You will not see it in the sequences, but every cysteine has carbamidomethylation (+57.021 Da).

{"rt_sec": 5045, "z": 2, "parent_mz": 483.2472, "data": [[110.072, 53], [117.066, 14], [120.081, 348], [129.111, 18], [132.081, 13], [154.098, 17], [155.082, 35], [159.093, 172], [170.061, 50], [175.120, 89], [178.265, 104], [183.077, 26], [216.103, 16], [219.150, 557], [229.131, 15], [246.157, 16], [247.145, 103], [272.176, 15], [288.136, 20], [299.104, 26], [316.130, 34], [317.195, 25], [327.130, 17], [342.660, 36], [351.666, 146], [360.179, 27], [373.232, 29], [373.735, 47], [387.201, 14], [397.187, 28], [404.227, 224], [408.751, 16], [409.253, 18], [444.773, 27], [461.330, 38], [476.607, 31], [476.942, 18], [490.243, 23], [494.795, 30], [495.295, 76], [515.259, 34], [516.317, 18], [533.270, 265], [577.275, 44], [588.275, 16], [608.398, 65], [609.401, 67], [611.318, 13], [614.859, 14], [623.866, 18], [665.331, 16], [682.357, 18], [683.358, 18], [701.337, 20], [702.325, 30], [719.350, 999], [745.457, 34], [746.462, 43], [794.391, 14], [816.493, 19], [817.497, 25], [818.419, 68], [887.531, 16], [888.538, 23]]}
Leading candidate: FVWESAAR
Conf.: 99%
Modified residues: none
Molecular formula: C45H64N12O12
Mass error: +3.3 ppm
Bond coverage: 7 of 7
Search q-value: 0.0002
From protein: Hypothetical conserved protein (RHE_CH00580, Q2KCN9)
Protein's organism: Rhizobium etli
Order not fixed by the main ion series: none
Matched peaks: {"y1": 175.12, "y2": 246.16, "y3": 317.20, "y4": 404.23, "y5": 533.27, "y6": 719.35, "y6^2": 360.18, "y7": 818.42, "b2": 247.15, "y4-NH3": 387.20, "y5-H2O": 515.26, "y6-H2O": 701.34, "y6-NH3^2": 351.67, "b6-H2O": 702.33, "a2": 219.15, "int(WE-CO)": 288.14, "int(WE)": 316.13, "F immonium": 120.08, "W immonium": 159.09}

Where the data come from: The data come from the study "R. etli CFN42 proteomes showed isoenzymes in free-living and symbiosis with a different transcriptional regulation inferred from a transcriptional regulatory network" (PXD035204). Sample: Rhizobium etli CFN 42. Recorded for this sample: strain: CFN42; material: bacteroids from root nodules; setting: symbiosis with Phaseolus vulgaris; time: 18 days post-inoculation. The peptides result from digestion with trypsin. The instrument in this experiment was LTQ; ions were fragmented by HCD.